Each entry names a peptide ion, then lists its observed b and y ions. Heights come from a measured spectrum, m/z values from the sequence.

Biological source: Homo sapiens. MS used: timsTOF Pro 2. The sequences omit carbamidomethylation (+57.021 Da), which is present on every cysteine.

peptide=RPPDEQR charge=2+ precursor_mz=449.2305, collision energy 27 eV
303.1775 62 y2
351.2139 11 b3
432.2201 53 y3
466.2408 100 b4
547.2471 23 y4
595.2834 38 b5
644.2998 23 y5
723.3420 38 b6
741.3526 58 y6

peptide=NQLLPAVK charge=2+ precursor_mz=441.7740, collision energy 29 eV
243.1088 24 b2
246.1812 40 y2
317.2183 4 y3
356.1928 9 b3
414.2711 100 y4
469.2769 11 b4
527.3552 22 y5
640.4392 22 y6
768.4978 12 y7

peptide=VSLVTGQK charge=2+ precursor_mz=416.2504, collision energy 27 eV
300.1918 71 b3
332.1928 56 y3
399.2602 60 b4
433.2405 78 y4
532.3090 51 y5
645.3930 55 y6
685.3879 60 b7
732.4250 100 y7

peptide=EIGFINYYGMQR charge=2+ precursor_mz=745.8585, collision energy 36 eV
243.1339 36 b2
300.1554 40 b3
303.1775 45 y2
434.2180 28 y3
447.2238 38 b4
491.2395 71 y4
560.3079 13 b5
654.3028 50 y5
817.3661 41 y6
931.4091 100 y7
1044.4932 53 y8
1248.5830 20 y10

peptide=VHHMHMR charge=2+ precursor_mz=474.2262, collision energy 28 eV
237.1346 56 b2
374.1935 35 b3
443.2184 56 y3
574.2589 57 y4
711.3177 100 y5
848.3766 18 y6

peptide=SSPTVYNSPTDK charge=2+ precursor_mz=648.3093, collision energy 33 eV
262.1397 19 y2
373.1718 100 b4
460.2402 96 y4
472.2402 58 b5
547.2722 19 y5
661.3151 57 y6
749.3464 65 b7
824.3785 74 y7
923.4469 78 y8
1024.4945 52 y9
1121.5474 30 y10

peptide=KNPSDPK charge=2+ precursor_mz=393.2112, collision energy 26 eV
244.1656 56 y2
359.1925 55 y3
446.2245 10 y4
542.2569 100 b5
543.2773 29 y5
657.3203 24 y6

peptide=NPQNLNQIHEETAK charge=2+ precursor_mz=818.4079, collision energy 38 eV
448.2402 100 y4
567.2885 33 b5
577.2828 26 y5
714.3417 77 y6
955.4843 59 y8

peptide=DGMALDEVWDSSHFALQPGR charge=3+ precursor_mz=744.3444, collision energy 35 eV
304.0962 56 b3
329.1932 86 y3
375.1333 53 b4
457.2518 35 y4
463.2538 100 y8(2+)
488.2173 41 b5
506.7698 47 y9(2+)
550.2858 77 y10(2+)
570.3358 48 y5
603.2443 35 b6
607.7993 64 y11(2+)
641.3729 61 y6
700.8389 62 y12(2+)
750.3731 48 y13(2+)
788.4413 36 y7
814.8944 100 y14(2+)
872.4079 47 y15(2+)
925.5002 15 y8
928.9500 62 y16(2+)
964.4685 100 y17(2+)

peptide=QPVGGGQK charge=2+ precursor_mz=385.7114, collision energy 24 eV
332.1928 31 y3
389.2143 56 y4
439.2299 28 b5
446.2358 100 y5
496.2514 25 b6
545.3042 91 y6
624.3100 11 b7
642.3569 12 y7

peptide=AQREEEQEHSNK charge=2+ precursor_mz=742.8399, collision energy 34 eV
348.1877 15 y3
742.3478 18 y6
743.3318 100 b6
871.3904 25 y7
1000.4330 8 y8

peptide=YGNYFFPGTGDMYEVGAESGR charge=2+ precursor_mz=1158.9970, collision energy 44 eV
498.1983 100 b4
645.2667 30 b5
792.3351 49 b6
804.3846 49 y8
946.4094 79 b8
1270.5369 58 y12